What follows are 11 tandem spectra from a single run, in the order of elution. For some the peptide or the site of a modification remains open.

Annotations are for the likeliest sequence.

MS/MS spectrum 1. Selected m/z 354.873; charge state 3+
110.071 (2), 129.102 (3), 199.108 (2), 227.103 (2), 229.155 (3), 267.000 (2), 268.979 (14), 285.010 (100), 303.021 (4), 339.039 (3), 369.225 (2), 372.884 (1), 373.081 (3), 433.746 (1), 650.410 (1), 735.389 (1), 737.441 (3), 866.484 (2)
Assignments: 110.071 (imm. H); 229.155 (y2); 369.225 (y6 2+); 433.746 (y7 2+); 650.410 (y5); 737.441 (y6); 866.484 (y7)
Suggested sequence: VPESHRKPL
Match confidence: 0.90
Alternative assignments: none in contention
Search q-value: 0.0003
Taxon: Homo sapiens
Measured neutral mass: 1061.597 Da

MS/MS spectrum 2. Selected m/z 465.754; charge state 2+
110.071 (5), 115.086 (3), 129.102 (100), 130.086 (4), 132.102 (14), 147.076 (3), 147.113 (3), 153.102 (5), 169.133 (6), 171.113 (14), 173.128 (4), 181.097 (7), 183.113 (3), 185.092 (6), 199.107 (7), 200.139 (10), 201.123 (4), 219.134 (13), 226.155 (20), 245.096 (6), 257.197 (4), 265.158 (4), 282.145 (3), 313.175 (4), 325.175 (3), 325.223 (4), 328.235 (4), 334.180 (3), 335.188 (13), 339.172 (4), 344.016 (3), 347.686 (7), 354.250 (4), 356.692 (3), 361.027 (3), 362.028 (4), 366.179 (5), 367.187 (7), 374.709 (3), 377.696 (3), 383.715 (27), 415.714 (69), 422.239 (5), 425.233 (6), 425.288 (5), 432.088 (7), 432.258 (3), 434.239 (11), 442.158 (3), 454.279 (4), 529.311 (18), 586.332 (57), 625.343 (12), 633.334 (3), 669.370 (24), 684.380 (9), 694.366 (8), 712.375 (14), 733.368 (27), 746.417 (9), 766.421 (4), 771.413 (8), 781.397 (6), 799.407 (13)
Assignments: 132.102 (y1); 185.092 (b2); 201.123 (y2-H2O); 219.134 (y2); 313.175 (b6 2+); 347.686 (b7-H2O 2+); 356.692 (b7 2+); 422.239 (y8 2+); 454.279 (b4); 625.343 (b6); 633.334 (y6); 684.380 (a7); 694.366 (b7-H2O); 712.375 (b7); 746.417 (y7); 771.413 (a8); 781.397 (b8-H2O); 799.407 (b8)
Suggested sequence: SPIRGNSSL
Match confidence: 0.99
Alternative assignments: none in contention
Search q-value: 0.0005
Taxon: Homo sapiens
Measured neutral mass: 929.493 Da

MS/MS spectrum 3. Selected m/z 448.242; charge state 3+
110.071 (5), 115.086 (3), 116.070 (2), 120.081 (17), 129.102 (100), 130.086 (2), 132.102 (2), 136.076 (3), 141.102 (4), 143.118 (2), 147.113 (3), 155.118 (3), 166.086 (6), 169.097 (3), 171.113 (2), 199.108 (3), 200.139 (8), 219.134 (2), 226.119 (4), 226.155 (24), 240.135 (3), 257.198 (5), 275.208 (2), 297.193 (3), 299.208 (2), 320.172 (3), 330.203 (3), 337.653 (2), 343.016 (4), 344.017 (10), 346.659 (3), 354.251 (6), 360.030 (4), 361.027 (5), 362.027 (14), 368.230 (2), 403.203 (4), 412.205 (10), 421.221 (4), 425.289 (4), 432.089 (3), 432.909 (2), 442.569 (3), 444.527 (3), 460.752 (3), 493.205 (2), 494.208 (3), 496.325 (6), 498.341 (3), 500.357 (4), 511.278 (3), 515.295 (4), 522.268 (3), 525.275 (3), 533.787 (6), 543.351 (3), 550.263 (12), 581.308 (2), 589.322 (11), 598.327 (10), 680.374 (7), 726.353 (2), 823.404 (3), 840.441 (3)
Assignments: 120.081 (imm. F); 136.076 (imm. Y); 166.086 (y1); 320.172 (b2); 421.221 (b3); 442.569 (prec-NH3 3+); 460.752 (b7 2+); 522.268 (a4); 525.275 (b8 2+); 550.263 (b4); 589.322 (b9 2+); 680.374 (y5)
Suggested sequence: RYTEITREKF
Match confidence: 0.99
Alternative assignments: none in contention
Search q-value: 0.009
Taxon: Homo sapiens
Measured neutral mass: 1341.704 Da

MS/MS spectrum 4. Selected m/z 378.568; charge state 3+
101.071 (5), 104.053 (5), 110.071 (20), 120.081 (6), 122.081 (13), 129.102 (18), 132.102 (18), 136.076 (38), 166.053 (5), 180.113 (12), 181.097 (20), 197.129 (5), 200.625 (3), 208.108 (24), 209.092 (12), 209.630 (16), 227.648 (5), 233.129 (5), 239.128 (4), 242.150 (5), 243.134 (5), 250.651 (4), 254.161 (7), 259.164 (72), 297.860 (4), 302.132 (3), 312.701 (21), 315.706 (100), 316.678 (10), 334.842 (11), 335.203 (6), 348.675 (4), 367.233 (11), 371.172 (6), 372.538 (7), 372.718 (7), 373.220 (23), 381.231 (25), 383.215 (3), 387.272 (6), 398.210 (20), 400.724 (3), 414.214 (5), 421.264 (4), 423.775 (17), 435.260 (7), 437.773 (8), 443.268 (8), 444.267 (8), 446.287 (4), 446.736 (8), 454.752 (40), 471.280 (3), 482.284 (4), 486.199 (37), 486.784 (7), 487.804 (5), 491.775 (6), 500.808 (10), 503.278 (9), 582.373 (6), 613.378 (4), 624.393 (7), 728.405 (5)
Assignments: 101.071 (imm. Q); 110.071 (imm. H); 132.102 (y1); 242.150 (y2-H2O); 243.134 (y2-NH3); 312.701 (b5 2+); 372.718 (b6-NH3 2+); 381.231 (b6 2+); 437.773 (b7 2+); 624.393 (b5)
Suggested sequence: RITPRHLQL
Match confidence: 0.90
Alternative assignments: none in contention
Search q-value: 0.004
Measured neutral mass: 1132.682 Da

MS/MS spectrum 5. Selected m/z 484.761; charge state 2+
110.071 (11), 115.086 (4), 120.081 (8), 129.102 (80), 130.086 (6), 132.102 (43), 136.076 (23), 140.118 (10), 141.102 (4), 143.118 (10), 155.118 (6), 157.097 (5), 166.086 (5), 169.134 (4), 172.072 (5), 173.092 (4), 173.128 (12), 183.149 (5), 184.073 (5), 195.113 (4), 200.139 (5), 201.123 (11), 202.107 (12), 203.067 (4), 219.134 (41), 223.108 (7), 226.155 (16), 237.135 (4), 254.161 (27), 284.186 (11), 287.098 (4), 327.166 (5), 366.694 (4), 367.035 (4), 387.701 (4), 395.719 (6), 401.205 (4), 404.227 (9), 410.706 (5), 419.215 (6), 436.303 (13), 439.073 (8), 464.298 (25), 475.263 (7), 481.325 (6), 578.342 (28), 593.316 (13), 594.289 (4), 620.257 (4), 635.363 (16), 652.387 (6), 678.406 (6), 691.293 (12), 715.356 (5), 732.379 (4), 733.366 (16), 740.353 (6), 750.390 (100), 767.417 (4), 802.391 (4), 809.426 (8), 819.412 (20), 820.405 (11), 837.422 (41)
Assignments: 132.102 (y1); 172.072 (int NG); 195.113 (int PP); 201.123 (y2-H2O); 203.067 (int DS); 219.134 (y2); 237.135 (b2-NH3); 254.161 (b2); 287.098 (int NGD); 366.694 (b7-H2O 2+); 410.706 (b8-NH3 2+); 419.215 (b8 2+); 436.303 (a4); 464.298 (b4); 578.342 (b5); 594.289 (int PPLNGD); 635.363 (b6); 715.356 (y7); 732.379 (b7-H2O); 733.366 (b7-NH3); 750.390 (b7); 809.426 (a8); 819.412 (b8-H2O); 837.422 (b8)
Suggested sequence: RPPLNGDSL
Match confidence: 0.99
Alternative assignments: none in contention
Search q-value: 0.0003
Taxon: Homo sapiens
Measured neutral mass: 967.507 Da

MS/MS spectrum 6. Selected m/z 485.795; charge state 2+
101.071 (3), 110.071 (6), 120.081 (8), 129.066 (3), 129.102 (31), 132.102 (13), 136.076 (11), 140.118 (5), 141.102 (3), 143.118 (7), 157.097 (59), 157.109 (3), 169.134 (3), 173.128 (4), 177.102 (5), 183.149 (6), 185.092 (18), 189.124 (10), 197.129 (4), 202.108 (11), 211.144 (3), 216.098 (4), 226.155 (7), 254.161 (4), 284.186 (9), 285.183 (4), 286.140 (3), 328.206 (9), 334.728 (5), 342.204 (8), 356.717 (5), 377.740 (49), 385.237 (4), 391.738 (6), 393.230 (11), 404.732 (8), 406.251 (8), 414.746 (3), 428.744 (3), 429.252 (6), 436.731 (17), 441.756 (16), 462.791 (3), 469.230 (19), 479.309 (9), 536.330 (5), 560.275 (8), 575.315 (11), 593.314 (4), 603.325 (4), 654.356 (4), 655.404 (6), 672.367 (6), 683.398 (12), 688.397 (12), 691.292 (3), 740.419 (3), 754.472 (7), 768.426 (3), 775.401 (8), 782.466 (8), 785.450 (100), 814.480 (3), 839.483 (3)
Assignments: 120.081 (imm. F); 132.102 (y1); 189.124 (y2); 254.161 (b2); 342.204 (b6 2+); 391.738 (b7 2+); 479.309 (b4); 536.330 (b5); 655.404 (a6); 683.398 (b6); 754.472 (a7); 782.466 (b7); 814.480 (y8); 839.483 (b8)
Suggested sequence: RPPKGFVGL
Match confidence: 0.90
Alternative assignments: none in contention
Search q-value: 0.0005
Measured neutral mass: 969.575 Da

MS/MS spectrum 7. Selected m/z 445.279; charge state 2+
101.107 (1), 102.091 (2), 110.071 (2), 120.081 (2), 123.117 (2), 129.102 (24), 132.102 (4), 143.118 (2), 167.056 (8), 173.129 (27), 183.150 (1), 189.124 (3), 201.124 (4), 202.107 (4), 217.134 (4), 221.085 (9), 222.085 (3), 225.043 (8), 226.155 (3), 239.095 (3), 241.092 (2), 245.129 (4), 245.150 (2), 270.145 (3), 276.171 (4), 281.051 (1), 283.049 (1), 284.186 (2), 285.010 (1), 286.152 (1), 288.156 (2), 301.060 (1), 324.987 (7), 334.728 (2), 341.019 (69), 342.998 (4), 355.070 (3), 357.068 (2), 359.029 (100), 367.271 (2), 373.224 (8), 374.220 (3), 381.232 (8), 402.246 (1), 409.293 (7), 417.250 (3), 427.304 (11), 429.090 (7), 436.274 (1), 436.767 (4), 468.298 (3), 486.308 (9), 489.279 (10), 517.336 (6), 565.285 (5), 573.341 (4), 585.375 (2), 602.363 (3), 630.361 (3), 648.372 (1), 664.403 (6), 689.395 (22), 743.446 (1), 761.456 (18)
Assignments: 101.107 (a1); 120.081 (imm. F); 132.102 (y1); 189.124 (y2); 276.171 (b2); 373.224 (b3); 381.232 (y7 2+); 436.274 (prec-H2O 2+); 436.767 (prec-NH3 2+); 468.298 (b4-H2O); 486.308 (b4); 517.336 (y5); 573.341 (b5); 743.446 (y7-H2O); 761.456 (y7)
Suggested sequence: KFPLSKGL
Match confidence: 0.50
Alternative assignments: KPFKLSGL (confidence 0.40)
More than one sequence is compatible with the scan.
Measured neutral mass: 888.543 Da

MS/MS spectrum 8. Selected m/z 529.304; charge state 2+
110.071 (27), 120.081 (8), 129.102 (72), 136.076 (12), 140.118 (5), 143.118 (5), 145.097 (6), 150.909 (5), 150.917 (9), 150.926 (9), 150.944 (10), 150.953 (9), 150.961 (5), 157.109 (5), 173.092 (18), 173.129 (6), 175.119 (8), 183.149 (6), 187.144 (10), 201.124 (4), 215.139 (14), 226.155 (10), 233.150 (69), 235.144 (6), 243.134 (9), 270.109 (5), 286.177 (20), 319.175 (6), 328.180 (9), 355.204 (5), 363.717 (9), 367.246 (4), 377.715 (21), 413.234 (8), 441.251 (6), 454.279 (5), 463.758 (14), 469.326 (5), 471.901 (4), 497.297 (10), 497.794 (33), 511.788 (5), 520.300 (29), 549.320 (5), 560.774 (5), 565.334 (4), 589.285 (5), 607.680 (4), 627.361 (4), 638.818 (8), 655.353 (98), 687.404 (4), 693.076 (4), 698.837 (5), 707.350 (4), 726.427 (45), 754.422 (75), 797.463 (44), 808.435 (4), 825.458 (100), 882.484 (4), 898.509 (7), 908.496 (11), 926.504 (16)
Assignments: 145.097 (int AT-CO); 173.092 (int AT); 173.129 (int LS-CO); 201.124 (int LS); 215.139 (y2-H2O); 233.150 (y2); 286.177 (y3-H2O); 319.175 (b6-H2O 2+); 328.180 (b6 2+); 367.246 (b3); 377.715 (b7 2+); 413.234 (b8 2+); 454.279 (b4); 463.758 (b9 2+); 520.300 (prec-H2O 2+); 627.361 (a6); 655.353 (b6); 726.427 (a7); 754.422 (b7); 797.463 (a8); 808.435 (b8-NH3); 825.458 (b8); 898.509 (a9); 908.496 (b9-H2O); 926.504 (b9)
Suggested sequence: RPLSSNVATL
Match confidence: 0.99
Alternative assignments: none in contention
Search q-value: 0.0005
Taxon: Homo sapiens
Measured neutral mass: 1056.593 Da

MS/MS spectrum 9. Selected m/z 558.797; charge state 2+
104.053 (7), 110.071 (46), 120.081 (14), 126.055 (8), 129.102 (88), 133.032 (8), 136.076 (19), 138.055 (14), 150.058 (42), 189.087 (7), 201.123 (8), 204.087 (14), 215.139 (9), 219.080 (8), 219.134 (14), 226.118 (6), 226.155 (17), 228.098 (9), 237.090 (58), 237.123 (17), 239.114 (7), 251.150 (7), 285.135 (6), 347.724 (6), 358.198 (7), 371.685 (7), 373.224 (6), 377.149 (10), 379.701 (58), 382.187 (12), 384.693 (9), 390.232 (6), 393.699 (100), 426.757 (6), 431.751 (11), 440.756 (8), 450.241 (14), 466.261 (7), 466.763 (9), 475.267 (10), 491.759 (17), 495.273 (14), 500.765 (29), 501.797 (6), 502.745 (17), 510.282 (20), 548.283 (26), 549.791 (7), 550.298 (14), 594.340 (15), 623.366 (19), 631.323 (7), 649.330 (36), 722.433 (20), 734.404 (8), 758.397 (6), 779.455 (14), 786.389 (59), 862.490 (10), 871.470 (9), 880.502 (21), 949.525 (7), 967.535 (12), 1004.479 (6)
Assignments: 104.053 (imm. M); 110.071 (imm. H); 120.081 (imm. F); 150.058 (y1); 219.080 (y2-H2O); 226.155 (b2); 237.090 (y2); 373.224 (b3); 377.149 (y4-H2O); 382.187 (int PFH); 390.232 (b7 2+); 431.751 (b8-H2O 2+); 440.756 (b8 2+); 475.267 (b9-H2O 2+); 495.273 (int PFHL); 510.282 (b4); 549.791 (prec-H2O 2+); 594.340 (int PFHLV); 623.366 (b5); 722.433 (b6); 779.455 (b7); 862.490 (b8-H2O); 880.502 (b8); 949.525 (b9-H2O); 967.535 (b9)
Suggested sequence: KPFHLVGTSM
Match confidence: 0.99
Alternative assignments: none in contention
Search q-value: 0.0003
Taxon: Homo sapiens
Measured neutral mass: 1115.579 Da

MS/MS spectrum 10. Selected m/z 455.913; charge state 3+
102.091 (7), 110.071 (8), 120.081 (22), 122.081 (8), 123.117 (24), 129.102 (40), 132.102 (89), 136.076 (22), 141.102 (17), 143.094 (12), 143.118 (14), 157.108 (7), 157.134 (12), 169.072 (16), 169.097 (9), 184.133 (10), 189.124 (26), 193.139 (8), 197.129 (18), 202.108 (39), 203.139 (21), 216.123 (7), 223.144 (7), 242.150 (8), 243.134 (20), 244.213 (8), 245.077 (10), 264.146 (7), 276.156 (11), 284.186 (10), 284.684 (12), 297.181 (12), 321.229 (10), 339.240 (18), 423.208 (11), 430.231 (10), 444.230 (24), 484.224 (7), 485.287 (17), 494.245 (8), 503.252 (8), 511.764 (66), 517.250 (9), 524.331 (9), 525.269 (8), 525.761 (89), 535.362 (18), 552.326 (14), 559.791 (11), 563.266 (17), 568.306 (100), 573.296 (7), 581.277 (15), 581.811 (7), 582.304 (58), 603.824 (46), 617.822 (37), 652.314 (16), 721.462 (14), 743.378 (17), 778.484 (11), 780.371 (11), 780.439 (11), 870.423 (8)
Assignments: 120.081 (imm. F); 132.102 (y1); 136.076 (imm. Y); 203.139 (y2); 444.230 (b7 2+); 517.250 (b8-NH3 2+); 525.761 (b8 2+); 573.296 (b9-H2O 2+); 582.304 (b9 2+); 617.822 (b10 2+); 870.423 (b7-NH3)
Suggested sequence: RPENRSFYLAL
Match confidence: 0.90
Alternative assignments: none in contention
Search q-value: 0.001
Taxon: Homo sapiens
Measured neutral mass: 1364.717 Da
Probably mixed in: APPPMSAQL (2+, m/z 456.24): 169.097 (b2); 494.245 (b5); 581.277 (b6); 652.314 (b7); 743.378 (y7); 780.371 (b8)

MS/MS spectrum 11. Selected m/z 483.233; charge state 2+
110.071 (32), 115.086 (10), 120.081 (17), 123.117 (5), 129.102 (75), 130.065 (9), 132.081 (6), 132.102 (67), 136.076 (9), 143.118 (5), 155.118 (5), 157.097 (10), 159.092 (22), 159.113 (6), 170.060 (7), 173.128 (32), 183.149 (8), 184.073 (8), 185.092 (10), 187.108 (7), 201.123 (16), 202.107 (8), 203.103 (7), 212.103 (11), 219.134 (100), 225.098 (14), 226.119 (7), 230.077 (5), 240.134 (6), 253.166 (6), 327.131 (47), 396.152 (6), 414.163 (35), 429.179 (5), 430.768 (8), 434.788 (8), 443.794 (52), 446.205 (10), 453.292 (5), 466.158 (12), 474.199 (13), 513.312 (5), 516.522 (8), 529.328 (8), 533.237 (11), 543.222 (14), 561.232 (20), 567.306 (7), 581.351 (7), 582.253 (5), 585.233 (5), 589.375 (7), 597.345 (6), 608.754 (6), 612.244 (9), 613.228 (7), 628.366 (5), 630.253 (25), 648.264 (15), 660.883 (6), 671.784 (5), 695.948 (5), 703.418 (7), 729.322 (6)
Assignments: 120.081 (imm. F); 132.102 (y1); 157.097 (a2); 185.092 (b2); 201.123 (y2-H2O); 219.134 (y2); 327.131 (int PND); 396.152 (b4-H2O); 414.163 (b4); 474.199 (int PNDF); 533.237 (a5); 543.222 (b5-H2O); 561.232 (b5); 630.253 (b6-H2O); 648.264 (b6); 729.322 (b7-H2O)
Suggested sequence: SPNDFSVSL
Match confidence: 0.99
Alternative assignments: none in contention
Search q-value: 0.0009
Taxon: Homo sapiens
Measured neutral mass: 964.451 Da

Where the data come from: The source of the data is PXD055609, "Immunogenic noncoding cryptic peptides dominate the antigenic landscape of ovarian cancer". Derived from Homo sapiens. The study asks whether HLA class I presents immunogenic cryptic peptides from noncoding genomic regions in ovarian cancer. HLA-I immunopeptidomics combined with RNA sequencing was applied to five metastatic ovarian tumors, and prioritized cryptic peptides were tested for stimulation of autologous CD8+ T cells. The sample: clinical group: metastatic ovarian cancer; extract: HLA class I immunopeptidome. Note that the peptides were measured with no protease digestion. The instrument was Orbitrap Eclipse, and the fragmentation method was HCD.